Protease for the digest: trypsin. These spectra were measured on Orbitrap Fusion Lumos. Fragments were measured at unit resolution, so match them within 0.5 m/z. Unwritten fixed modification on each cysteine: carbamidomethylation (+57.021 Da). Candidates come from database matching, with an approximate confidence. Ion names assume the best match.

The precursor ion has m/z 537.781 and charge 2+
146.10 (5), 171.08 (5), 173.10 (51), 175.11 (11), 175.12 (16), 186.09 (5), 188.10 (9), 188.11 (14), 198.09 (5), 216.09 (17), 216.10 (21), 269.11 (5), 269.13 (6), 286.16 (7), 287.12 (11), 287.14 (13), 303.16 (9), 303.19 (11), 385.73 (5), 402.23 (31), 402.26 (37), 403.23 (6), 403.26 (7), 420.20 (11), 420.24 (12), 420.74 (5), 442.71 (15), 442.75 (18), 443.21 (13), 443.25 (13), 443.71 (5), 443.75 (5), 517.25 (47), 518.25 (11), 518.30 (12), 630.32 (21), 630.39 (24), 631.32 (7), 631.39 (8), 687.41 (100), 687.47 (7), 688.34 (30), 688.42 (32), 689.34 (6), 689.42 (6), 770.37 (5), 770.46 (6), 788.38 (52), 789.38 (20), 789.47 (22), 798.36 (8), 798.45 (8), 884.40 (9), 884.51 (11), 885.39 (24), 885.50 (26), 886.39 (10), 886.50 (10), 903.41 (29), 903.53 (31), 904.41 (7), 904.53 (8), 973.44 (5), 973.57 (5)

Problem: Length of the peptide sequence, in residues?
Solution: Number of residues: 10.

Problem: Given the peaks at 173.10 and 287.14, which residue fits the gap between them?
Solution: Gap: 114.04 | Match: asparagine (N) | Residue mass: 114.04

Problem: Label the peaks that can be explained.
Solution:
y1 +R: 175.12
y2 +Q: 303.19
y3 +V: 402.26
y4 +D: 517.25
y5 +I: 630.39
y6 +G: 687.41
y7 +T: 788.38
y9 +AN: 973.57
b2 +TA: 173.10
b3 +N: 287.14
y2-NH3: 286.16
y7-H2O: 770.46
y7-H2O 2+: 385.73
y8-H2O: 884.51
b3-H2O: 269.13
y3 isotope: 403.23
y4 isotope: 518.25
y5 isotope: 631.32
y7 isotope: 789.38

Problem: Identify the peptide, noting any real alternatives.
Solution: TANTGIDVQR, probability 0.99

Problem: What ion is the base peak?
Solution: m/z 687.41 is due to y6, that is, the last 6 residues (GIDVQR), charge 1+.

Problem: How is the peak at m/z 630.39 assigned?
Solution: The identity of the m/z 630.39 peak is y5: the last 5 residues (IDVQR), charge 1+.

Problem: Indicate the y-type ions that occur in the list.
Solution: y1, y2, y3, y4, y5, y6, y7 and y9.